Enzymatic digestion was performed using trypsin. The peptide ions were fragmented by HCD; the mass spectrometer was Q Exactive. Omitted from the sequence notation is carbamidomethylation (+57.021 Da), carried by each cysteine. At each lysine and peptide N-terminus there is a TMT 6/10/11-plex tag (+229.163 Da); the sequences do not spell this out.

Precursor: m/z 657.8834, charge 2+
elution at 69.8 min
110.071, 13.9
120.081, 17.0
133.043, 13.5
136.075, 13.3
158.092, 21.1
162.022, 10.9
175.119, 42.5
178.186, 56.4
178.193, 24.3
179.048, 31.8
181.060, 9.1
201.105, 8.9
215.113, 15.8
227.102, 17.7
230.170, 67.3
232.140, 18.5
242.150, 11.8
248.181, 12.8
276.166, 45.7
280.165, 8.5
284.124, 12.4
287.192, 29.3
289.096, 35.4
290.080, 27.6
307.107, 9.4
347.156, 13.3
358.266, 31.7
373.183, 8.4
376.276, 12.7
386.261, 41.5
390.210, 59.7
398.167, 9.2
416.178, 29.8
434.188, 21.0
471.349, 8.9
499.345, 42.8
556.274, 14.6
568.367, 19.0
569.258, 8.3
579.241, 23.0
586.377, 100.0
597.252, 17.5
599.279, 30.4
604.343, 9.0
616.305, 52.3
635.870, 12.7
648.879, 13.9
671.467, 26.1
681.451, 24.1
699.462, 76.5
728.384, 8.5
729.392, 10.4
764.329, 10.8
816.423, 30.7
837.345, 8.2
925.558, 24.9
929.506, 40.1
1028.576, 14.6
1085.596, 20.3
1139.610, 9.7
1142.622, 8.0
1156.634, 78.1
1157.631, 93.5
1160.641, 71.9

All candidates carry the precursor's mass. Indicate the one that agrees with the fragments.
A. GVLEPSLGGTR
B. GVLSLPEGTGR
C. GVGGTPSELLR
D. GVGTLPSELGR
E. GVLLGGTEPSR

The answer is GVLSLPEGTGR, option B.

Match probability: 0.99
Fragment assignments:
m/z 586.377: b_4
m/z 699.462: b_5
m/z 230.170: tag ion
m/z 390.210: y_4
m/z 616.305: y_6
m/z 499.345: b_3
m/z 175.119: y_1
m/z 386.261: b_2
m/z 929.506: y_9
m/z 358.266: a_2
m/z 816.423: y_8
m/z 599.279: y_6-NH3
m/z 287.192: b_1
m/z 671.467: a_5
m/z 925.558: b_7
m/z 681.451: b_5-H2O
m/z 158.092: y_1-NH3
m/z 568.367: b_4-H2O
m/z 232.140: y_2
m/z 227.102: int. PE
m/z 215.113: y_2-NH3
m/z 1028.576: y_10
m/z 648.879: p-H2O++
m/z 284.124: int. PEG
m/z 729.392: y_7
m/z 471.349: a_3
m/z 373.183: y_4-NH3